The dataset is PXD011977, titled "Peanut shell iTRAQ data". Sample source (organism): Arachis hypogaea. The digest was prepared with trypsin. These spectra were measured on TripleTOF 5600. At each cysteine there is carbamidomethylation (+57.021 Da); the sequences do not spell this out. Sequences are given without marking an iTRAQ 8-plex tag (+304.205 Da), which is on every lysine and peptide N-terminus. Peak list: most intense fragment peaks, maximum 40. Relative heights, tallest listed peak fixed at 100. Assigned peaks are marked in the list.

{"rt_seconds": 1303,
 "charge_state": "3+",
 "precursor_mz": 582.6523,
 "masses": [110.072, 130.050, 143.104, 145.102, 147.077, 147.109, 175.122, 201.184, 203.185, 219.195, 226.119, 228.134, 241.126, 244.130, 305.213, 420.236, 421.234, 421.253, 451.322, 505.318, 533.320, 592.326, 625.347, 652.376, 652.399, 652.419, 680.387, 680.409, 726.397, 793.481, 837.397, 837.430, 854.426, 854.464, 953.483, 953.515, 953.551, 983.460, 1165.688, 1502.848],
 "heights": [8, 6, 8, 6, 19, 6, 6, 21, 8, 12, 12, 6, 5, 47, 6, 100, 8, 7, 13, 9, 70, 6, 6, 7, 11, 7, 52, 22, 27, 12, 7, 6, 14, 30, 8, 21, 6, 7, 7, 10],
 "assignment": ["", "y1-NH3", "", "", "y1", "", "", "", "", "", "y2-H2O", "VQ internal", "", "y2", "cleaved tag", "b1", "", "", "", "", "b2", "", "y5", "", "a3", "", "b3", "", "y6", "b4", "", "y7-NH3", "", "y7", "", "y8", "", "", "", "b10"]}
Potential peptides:
* DIFIVQTRPQPQ | 99%
Molecular formula: C72[13C]7H128N21[15N]O22
Theoretical neutral mass: 1744.9779 Da
Precursor error: -24.5 ppm
Bonds covered: 9 of 11
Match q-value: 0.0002
Residues the ladder does not order: R8-Q10